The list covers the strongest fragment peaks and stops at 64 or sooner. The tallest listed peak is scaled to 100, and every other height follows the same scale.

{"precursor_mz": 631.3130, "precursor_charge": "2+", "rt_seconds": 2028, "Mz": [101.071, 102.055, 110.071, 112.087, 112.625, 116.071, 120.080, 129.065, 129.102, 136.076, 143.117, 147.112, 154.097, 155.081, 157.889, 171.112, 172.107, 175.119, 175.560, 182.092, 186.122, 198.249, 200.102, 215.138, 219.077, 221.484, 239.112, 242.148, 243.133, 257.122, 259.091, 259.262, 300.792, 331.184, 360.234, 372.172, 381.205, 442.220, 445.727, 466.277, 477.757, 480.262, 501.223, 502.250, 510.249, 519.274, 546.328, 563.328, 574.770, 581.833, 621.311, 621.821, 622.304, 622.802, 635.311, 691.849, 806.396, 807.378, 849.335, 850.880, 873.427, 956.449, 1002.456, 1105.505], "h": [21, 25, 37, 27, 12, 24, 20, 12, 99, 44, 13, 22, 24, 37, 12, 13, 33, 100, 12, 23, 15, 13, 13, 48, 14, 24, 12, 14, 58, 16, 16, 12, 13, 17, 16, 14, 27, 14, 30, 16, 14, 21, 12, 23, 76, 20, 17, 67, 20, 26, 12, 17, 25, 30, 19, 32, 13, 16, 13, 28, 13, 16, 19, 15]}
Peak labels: 175.119 [y1+ +R], 519.274 [y4+ +GMR], 381.205 [y6++ +LE], 445.727 [y7++ +E], 510.249 [y8++ +E], 574.770 [y9++ +E], 243.133 [b2+ +LE], 372.172 [b3+ +E], 501.223 [b4+ +E], 502.250 [y4-NH3+], 873.427 [y7-NH3+], 1002.456 [y8-NH3+], 215.138 [a2+], 622.304 [p-H2O++], 622.802 [p-NH3++], 102.055 [imm. E], 112.087 [imm. R-NH3]
Shortlist:
* LEEELEGMRR, very high
Modifications: none | Monoisotopic mass: 1260.6132 Da | Share of listed intensity explained: 36% | Organism: Homo sapiens | Measured neutral mass: 1260.611 Da

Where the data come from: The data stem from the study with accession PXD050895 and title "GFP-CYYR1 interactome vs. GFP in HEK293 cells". Organism of origin: Homo sapiens. Conditions of this sample: strain: HEK293; material: cell lysate; extract: GFP-Trap affinity pull-down. For digestion, trypsin was used. Note that the data were acquired on Q Exactive HF-X with HCD fragmentation.